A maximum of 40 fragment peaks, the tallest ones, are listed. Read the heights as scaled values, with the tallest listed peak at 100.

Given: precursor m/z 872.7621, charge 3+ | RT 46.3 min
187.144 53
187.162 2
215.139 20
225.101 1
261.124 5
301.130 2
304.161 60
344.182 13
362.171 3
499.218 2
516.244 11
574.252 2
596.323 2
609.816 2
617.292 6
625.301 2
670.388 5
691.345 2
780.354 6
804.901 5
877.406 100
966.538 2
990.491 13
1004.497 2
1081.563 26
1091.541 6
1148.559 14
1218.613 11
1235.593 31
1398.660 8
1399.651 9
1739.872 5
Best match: TIEIGRPQADHYSGTLPYTPDER
Confidence: almost certain
Neutral mass: 2615.264 Da
Residues whose order the peaks leave open: T1-I2, I4-R6, P7-A9, P20-D21, E22-R23
Annotation: 304.16 y2, 516.24 y4, 617.29 y5, 780.35 y6, 877.41 y7, 990.49 y8, 1091.54 y9, 1148.56 y10, 1235.59 y11, 1398.66 y12, 215.14 b2, 344.18 b3, 670.39 b6, 966.54 b9, 1081.56 b10, 1218.61 b11, 609.82 b11²⁺, 691.35 b12²⁺, 1739.87 b16, 499.22 y4-NH3, 804.90 b15-H2O²⁺, 187.14 a2, 261.12 internal PY, 301.13 internal HY, 362.17 internal PYT, 574.25 internal PYTPD, 1399.65 y12 13C

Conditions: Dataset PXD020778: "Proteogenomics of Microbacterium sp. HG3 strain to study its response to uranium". Sample source (organism): Microbacterium sp. Sample details: strain: HG3. Proteolysis: trypsin. Instrument of acquisition: Q Exactive HF.